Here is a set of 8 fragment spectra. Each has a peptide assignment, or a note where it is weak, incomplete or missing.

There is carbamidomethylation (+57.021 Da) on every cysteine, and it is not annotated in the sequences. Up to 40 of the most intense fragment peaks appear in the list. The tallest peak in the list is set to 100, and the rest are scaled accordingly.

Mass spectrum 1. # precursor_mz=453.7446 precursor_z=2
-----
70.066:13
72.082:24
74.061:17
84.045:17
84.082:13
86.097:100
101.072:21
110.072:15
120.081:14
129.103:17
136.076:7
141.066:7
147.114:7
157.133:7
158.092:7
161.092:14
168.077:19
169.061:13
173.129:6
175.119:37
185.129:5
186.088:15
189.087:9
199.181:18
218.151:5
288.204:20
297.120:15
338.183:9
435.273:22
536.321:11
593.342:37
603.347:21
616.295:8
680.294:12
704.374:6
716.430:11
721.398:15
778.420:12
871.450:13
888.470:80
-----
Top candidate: QGQGTFIR
Estimated confidence: 99%
Monoisotopic mass: 905.4719 Da; Precursor mass error: +3.0 ppm; Backbone bonds with an ion: 7 of 7
Fragment ions: 74.061 -> imm. T; 84.045 -> imm. Q-NH3; 86.097 -> imm. L/I; 101.072 -> a1; 120.081 -> imm. F; 158.092 -> a2; 168.077 -> b2-H2O; 169.061 -> b2-NH3; 175.119 -> y1; 186.088 -> b2; 288.204 -> y2; 297.120 -> b3-NH3; 435.273 -> y3; 536.321 -> y4; 593.342 -> y5; 704.374 -> y6-NH3; 721.398 -> y6; 778.420 -> y7

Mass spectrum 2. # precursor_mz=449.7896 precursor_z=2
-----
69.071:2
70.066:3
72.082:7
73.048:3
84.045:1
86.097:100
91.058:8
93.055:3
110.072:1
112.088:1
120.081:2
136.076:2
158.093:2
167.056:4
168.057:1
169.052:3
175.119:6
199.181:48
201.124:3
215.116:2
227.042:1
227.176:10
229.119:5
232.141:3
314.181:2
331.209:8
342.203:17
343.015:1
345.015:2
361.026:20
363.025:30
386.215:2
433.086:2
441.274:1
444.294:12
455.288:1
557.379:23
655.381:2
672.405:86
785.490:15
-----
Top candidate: IIDLLVGR
Estimated confidence: 99%
Monoisotopic mass: 897.5648 Da; Precursor mass error: -0.1 ppm; Backbone bonds with an ion: 7 of 7
Fragment ions: 72.082 -> imm. V; 86.097 -> imm. L/I; 112.088 -> imm. R-NH3; 158.093 -> y1-NH3; 175.119 -> y1; 199.181 -> a2; 201.124 -> internal ID-CO; 215.116 -> y2-NH3; 227.176 -> b2; 229.119 -> internal ID; 232.141 -> y2; 314.181 -> y3-NH3; 331.209 -> y3; 342.203 -> b3; 441.274 -> p-NH3(2+); 444.294 -> y4; 455.288 -> b4; 557.379 -> y5; 655.381 -> y6-NH3; 672.405 -> y6; 785.490 -> y7

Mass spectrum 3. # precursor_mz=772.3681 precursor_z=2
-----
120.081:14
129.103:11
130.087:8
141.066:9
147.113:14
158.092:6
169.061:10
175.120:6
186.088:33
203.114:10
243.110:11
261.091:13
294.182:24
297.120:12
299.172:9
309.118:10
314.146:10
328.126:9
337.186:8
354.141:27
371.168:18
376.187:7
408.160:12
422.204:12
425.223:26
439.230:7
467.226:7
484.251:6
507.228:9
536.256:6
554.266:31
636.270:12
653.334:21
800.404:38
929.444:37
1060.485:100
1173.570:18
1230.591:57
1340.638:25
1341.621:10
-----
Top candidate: ANQGIMEFVEMFK
Estimated confidence: 99%
Monoisotopic mass: 1542.7211 Da; Precursor mass error: +0.4 ppm; Backbone bonds with an ion: 11 of 12
Fragment ions: 120.081 -> imm. F; 129.103 -> y1-H2O; 130.087 -> y1-NH3; 147.113 -> y1; 158.092 -> a2; 169.061 -> b2-NH3; 186.088 -> b2; 243.110 -> internal NQ; 261.091 -> internal ME; 294.182 -> y2; 297.120 -> b3-NH3; 299.172 -> internal QGI; 314.146 -> b3; 354.141 -> b4-NH3; 371.168 -> b4; 376.187 -> internal EFV; 408.160 -> internal MEF; 425.223 -> y3; 467.226 -> b5-NH3; 484.251 -> b5; 507.228 -> internal MEFV; 536.256 -> y4-H2O; 554.266 -> y4; 653.334 -> y5; 800.404 -> y6; 929.444 -> y7; 1060.485 -> y8; 1173.570 -> y9; 1230.591 -> y10; 1340.638 -> y11-H2O; 1341.621 -> y11-NH3

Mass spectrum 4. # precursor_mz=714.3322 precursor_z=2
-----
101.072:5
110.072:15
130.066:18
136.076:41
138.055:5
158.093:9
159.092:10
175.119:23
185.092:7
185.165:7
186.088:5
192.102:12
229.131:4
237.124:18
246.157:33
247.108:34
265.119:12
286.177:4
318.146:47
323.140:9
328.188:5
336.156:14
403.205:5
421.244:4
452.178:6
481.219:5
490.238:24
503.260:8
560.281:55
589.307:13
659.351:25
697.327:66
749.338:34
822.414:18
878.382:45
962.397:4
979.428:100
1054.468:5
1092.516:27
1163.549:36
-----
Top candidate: YTALTECVSNNR
Estimated confidence: 99%
Monoisotopic mass: 1426.6511 Da; Precursor mass error: -0.9 ppm; Backbone bonds with an ion: 9 of 11
Fragment ions: 136.076 -> imm. Y; 158.093 -> y1-NH3; 175.119 -> y1; 237.124 -> a2; 247.108 -> b2-H2O; 265.119 -> b2; 286.177 -> internal TAL; 318.146 -> b3-H2O; 336.156 -> b3; 403.205 -> y3; 490.238 -> y4; 589.307 -> y5; 749.338 -> y6; 878.382 -> y7; 962.397 -> y8-NH3; 979.428 -> y8; 1092.516 -> y9; 1163.549 -> y10

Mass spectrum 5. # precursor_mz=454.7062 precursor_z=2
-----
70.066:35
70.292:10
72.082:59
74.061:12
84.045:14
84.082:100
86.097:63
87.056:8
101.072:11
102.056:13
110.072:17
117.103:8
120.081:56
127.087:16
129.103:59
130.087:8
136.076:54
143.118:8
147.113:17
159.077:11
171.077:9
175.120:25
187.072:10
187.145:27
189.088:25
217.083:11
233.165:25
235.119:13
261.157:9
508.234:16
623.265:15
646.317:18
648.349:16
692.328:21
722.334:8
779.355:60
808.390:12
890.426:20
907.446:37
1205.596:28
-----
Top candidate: SEADMVEK
Estimated confidence: 65%
Other contenders: DAVAEEM(ox)K 5%
More than one sequence is compatible with the scan.
Fragment ions for the leading candidate: 72.082 -> imm. V; 84.045 -> imm. E-H2O; 84.082 -> imm. K-NH3; 102.056 -> imm. E; 129.103 -> y1-H2O; 130.087 -> y1-NH3; 147.113 -> y1; 189.088 -> a2; 217.083 -> b2; 692.328 -> y6

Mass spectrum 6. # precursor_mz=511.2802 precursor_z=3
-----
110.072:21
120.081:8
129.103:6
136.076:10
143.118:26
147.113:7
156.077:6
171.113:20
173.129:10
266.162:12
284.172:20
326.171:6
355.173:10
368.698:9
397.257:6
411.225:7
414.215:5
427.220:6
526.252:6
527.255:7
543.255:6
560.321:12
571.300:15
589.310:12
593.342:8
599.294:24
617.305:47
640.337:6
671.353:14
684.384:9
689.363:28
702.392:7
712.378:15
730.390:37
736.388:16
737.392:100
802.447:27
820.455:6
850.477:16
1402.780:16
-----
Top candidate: ESRPFILEYLHK
Estimated confidence: 99%
Monoisotopic mass: 1530.8195 Da; Precursor mass error: -0.5 ppm; Backbone bonds with an ion: 8 of 11; Source protein: Oxygen-insensitive NADPH nitroreductase (nfsA, A0A7H8UIU0)
Fragment ions: 110.072 -> imm. H; 120.081 -> imm. F; 129.103 -> y1-H2O; 136.076 -> imm. Y; 147.113 -> y1; 266.162 -> y2-H2O; 284.172 -> y2; 355.173 -> b3-H2O; 397.257 -> y3; 414.215 -> internal YLH; 543.255 -> internal EYLH; 560.321 -> y4; 589.310 -> a5; 599.294 -> b5-H2O; 617.305 -> b5; 671.353 -> y5-H2O; 689.363 -> y5; 702.392 -> a6; 712.378 -> b6-H2O; 730.390 -> b6; 802.447 -> y6; 1402.780 -> y11

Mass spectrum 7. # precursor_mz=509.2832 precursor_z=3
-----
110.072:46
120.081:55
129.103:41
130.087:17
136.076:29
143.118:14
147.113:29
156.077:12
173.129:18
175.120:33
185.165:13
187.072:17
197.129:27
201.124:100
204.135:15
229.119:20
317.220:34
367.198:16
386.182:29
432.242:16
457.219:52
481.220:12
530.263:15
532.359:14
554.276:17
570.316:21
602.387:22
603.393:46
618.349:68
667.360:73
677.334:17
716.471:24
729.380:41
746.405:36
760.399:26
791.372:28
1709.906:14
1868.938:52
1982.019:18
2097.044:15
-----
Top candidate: TFHAPLIQSVDGLK
Estimated confidence: 50%
Other contenders: TFHAPLIQSVDGIK 50%
These differ only by I and L, which have the same mass.
Fragment ions for the leading candidate: 110.072 -> imm. H; 120.081 -> imm. F; 129.103 -> y1-H2O; 130.087 -> y1-NH3; 147.113 -> y1; 317.220 -> y3; 386.182 -> b3; 432.242 -> y4; 457.219 -> b4; 554.276 -> b5; 618.349 -> y6; 667.360 -> b6; 729.380 -> y7-NH3; 746.405 -> y7

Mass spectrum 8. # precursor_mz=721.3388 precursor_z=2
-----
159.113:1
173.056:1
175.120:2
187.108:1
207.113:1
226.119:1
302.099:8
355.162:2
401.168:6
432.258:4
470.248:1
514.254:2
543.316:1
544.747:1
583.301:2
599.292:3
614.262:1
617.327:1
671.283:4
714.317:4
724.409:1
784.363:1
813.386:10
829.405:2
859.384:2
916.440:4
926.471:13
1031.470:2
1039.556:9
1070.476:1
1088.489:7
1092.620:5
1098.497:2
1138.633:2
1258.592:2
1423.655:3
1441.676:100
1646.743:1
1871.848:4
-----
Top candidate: LTEERDDFNFR
Estimated confidence: 90%
Monoisotopic mass: 1440.6634 Da; Precursor mass error: -0.2 ppm; Backbone bonds with an ion: 3 of 10
Fragment ions: 175.120 -> y1; 583.301 -> y4; 859.384 -> b7; 1098.497 -> y8; 1441.676 -> p

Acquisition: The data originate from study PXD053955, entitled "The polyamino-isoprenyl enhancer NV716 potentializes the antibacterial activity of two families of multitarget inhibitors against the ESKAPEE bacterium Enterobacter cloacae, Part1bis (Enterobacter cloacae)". Species: Enterobacter cloacae. Proteolytic enzyme: trypsin. Instrument used: Q Exactive Plus. Charge deconvolution was applied to those fragments whose charge was readable.